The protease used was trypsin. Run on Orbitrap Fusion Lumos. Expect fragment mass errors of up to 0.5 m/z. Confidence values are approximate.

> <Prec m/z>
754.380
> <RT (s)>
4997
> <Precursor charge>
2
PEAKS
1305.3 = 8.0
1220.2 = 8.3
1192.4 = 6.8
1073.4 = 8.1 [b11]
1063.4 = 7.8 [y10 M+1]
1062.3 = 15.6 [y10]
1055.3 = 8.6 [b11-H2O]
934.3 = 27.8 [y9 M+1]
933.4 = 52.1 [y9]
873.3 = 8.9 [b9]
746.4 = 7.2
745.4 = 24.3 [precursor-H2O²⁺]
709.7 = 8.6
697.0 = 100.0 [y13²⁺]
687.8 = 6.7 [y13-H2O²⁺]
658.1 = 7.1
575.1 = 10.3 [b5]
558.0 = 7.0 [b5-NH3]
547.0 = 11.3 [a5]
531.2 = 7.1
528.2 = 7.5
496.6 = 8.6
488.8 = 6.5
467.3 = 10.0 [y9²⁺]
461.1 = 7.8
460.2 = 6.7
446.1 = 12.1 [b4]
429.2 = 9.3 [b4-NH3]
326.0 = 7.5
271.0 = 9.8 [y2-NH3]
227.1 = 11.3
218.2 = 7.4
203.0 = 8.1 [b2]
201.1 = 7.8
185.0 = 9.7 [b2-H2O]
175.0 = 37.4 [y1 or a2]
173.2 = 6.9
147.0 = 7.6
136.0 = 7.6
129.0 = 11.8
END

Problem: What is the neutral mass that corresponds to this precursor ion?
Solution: 1506.745 Da, obtained as 2 × (m/z − 1.00728).

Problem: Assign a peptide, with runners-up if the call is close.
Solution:
  DSSREPGGSLSFLR (prob. 99%)

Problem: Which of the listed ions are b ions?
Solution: b2, b4, b5, b9 and b11.

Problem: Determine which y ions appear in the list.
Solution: y9, y10 and y13.